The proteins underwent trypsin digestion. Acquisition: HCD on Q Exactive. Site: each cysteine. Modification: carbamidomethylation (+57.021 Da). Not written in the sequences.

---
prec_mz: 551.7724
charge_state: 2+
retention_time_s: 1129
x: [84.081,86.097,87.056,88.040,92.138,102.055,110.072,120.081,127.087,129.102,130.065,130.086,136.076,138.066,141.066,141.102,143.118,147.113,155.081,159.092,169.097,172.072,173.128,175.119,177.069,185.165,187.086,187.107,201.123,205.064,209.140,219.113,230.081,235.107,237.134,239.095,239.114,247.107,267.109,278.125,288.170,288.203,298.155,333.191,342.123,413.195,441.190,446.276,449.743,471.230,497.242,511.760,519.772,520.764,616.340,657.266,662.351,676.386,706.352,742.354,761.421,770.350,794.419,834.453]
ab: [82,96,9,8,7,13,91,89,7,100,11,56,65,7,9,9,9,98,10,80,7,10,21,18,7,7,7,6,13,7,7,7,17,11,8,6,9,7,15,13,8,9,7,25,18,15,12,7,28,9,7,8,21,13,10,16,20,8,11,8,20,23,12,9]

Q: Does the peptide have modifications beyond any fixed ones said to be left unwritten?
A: Yes, modified as follows: oxidation on M1.

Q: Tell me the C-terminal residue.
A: Lysine [K].

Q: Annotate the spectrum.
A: immonium K-NH3 (84.081), immonium L/I (86.097), immonium E (102.055), immonium H (110.072), y1-H2O (129.102), y1-NH3 (130.086), b2-CH4SO (141.066), y1 (147.113), immonium W (159.092), internal-VS-H2O (169.097), a2 (177.069), internal-VS (187.107), b2 (205.064), internal-HV-CO (209.140), internal-HV (237.134), b3-CH4SO (278.125), y2 (333.191), b3 (342.123), a4 (413.195), b4 (441.190), y3 (446.276), y7^2 (449.743), parent-CH4SO^2 (519.772), b6 (657.266), y5 (662.351), b7-CH4SO (706.352), a7 (742.354), y6 (761.421), b7 (770.350)

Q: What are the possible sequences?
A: M[+15.9949]GHVSELWK
P(correct): 0.99